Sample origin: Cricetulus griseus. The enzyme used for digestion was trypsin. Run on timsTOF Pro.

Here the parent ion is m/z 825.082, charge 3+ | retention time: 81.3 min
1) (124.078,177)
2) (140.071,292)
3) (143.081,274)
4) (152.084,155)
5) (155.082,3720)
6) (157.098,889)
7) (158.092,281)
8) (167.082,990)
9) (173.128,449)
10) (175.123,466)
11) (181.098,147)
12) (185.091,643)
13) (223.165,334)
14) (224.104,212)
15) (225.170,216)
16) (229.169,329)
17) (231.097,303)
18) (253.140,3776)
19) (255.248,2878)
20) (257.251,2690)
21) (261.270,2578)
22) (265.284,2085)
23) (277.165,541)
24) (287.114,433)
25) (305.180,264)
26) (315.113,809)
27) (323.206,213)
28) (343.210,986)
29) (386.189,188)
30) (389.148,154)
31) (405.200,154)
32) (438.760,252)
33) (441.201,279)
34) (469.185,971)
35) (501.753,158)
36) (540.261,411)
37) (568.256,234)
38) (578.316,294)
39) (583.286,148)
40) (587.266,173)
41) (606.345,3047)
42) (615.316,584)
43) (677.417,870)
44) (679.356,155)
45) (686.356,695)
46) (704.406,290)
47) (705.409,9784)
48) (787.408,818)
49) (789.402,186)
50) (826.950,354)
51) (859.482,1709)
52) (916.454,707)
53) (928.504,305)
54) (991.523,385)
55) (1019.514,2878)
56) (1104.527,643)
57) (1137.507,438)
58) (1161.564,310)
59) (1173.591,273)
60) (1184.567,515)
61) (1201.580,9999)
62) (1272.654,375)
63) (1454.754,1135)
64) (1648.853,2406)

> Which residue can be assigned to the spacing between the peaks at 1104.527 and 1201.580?
The distance between the peaks is 97.053, which fits the residue mass of proline (P), 97.053.

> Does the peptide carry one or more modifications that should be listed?
Yes, it carries a TMTpro tag on the N-terminus and carbamidomethylation on C7.

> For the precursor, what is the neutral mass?
First m/z − 1.00728, then × 3: 2472.224 Da.

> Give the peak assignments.
615.316 [y6+]; 686.356 [y7+ +A]; 787.408 [y8+ +T]; 916.454 [y9+ +E]; 1104.527 [y11+ +ST]; 1201.580 [y12+ +P]; 606.345 [b3+ +(tmtpro)-ATE]; 705.409 [b4+ +V]; 859.482 [b6+ +PG]; 1019.514 [b7+ +C(cam)]; 1173.591 [b9+ +PG]; 1272.654 [b10+ +V]; 158.092 [y1-NH3+]; 1184.567 [y12-NH3+]; 677.417 [a4+]; 991.523 [a7+]; 155.082 [int PG]; 157.098 [int GV]; 167.082 [int PS-H2O]; 185.091 [int PS]; 231.097 [int TE]; 315.113 [int PGC(cam)]; 469.185 [int PGC(cam)PG]; 568.256 [int PGC(cam)PGV]; 587.266 [int PSTETA]

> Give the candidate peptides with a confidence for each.
(tmtpro)-ATEVPGC(cam)PGVPSTETAGQTGPR
Conf.: 0.99

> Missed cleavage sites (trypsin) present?
No missed sites.

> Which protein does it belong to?
Alpha-taxilin (Txlna, G3H949), residues 529 to 550.

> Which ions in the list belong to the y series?
y6, y7, y8, y9, y11 and y12.

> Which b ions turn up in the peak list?
b3, b4, b6, b7, b9 and b10.